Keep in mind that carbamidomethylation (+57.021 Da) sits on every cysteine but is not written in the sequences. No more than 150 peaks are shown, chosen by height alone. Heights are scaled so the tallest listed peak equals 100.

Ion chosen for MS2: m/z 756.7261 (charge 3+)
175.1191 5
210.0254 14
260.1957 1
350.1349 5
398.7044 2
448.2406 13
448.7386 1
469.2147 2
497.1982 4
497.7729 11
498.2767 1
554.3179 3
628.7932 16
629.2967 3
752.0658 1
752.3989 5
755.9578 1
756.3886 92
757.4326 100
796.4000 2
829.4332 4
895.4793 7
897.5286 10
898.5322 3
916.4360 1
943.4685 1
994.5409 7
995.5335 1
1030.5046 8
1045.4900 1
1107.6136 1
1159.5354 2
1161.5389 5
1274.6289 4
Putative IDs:
#1 GQARPGTQVVIMSNGGFGGLHGK | high, 90%
Modified residues: none; Calculated monoisotopic mass: 2267.1593 Da; Intensity explained: 21%; Cleavages seen: 7 of 22; Protein: UDP-N-acetylmuramate--L-alanyl-gamma-D-glutamyl-meso-2,6-diaminoheptandioate ligase (mpl, Q88QE7); Position in protein: 421-443; Species: Pseudomonas putida
Assignments:
  448.2406 b9^2
  497.7729 b10^2
  1030.5046 y11
  994.5409 b10
  895.4793 b9
  1161.5389 y12
  829.4332 y9
  1274.6289 y13
  554.3179 b11^2
  796.4000 b8
  398.7044 b8^2
  498.2767 b10^2+i
  1107.6136 b11
  448.7386 b9^2+i
  943.4685 y10

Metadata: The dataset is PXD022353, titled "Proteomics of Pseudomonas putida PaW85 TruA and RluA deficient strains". Species sampled: Pseudomonas putida KT2440. Recorded for this sample: strain: PaW85 (KT2440 isogenic); material: whole cells; genotype: truA deletion; medium: M9 glucose + casamino acids; time: mid-log phase. enzyme=trypsin. Spectra were acquired on LTQ Orbitrap XL.